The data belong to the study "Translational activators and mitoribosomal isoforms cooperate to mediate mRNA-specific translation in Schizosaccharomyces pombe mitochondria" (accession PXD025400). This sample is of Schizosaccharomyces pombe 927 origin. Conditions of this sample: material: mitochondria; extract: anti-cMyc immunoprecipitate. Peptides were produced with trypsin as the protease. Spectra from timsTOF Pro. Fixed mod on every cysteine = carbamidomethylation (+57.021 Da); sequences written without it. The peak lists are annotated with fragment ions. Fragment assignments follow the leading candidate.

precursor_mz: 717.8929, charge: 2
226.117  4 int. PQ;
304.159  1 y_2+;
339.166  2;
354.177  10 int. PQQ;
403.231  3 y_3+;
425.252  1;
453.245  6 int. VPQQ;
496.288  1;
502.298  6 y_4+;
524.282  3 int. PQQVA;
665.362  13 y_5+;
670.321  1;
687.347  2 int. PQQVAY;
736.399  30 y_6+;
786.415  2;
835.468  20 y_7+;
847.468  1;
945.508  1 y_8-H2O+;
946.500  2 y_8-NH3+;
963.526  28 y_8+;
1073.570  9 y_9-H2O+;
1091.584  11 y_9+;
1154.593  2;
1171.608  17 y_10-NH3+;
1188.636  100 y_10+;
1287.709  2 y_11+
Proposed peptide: FVPQQVAYVVER (0.99)
Modified residues: none
Molecular formula: C67H103N17O18
Precursor error: +3.2 ppm
Intensity explained: 97%
Cleavages seen: 10 of 11
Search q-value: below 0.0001
Species: Schizosaccharomyces pombe
Measured neutral mass: 1433.771 Da
Order taken from the database: E11-R12